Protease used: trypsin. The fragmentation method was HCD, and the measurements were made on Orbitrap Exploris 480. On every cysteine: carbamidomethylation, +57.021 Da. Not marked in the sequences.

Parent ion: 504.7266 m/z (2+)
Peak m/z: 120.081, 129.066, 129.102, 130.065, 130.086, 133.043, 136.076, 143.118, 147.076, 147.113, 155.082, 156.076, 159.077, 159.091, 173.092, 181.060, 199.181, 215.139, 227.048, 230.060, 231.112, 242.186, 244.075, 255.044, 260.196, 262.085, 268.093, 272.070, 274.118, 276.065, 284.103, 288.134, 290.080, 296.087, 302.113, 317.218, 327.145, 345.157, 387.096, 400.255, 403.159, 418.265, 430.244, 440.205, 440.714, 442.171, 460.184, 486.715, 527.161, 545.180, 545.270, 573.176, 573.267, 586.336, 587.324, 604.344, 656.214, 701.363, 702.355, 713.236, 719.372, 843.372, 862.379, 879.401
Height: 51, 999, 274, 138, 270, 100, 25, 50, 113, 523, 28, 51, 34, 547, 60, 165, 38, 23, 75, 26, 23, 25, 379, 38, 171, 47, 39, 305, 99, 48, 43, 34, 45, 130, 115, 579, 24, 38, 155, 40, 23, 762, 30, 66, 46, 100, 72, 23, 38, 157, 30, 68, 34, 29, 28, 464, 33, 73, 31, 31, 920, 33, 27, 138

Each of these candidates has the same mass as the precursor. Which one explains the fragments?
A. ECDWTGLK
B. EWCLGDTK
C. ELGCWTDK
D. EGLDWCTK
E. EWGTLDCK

A, peptide ECDWTGLK.

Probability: 0.99
Peak labels: 129.102 y1-H2O; 130.086 y1-NH3; 133.043 imm. C(cam); 147.113 y1; 159.077 int(TG); 159.091 imm. W; 242.186 y2-H2O; 260.196 y2; 262.085 a2; 272.070 b2-H2O; 274.118 int(DW-CO); 276.065 int(CD); 288.134 int(WT); 290.080 b2; 302.113 int(DW); 317.218 y3; 327.145 int(WTG-H2O); 345.157 int(WTG); 387.096 b3-H2O; 400.255 y4-H2O; 403.159 int(DWT); 418.265 y4; 440.205 y7²⁺; 460.184 int(DWTG); 573.176 b4-H2O; 586.336 y5-H2O; 587.324 y5-NH3; 604.344 y5; 701.363 y6-H2O; 719.372 y6; 862.379 y7-NH3; 879.401 y7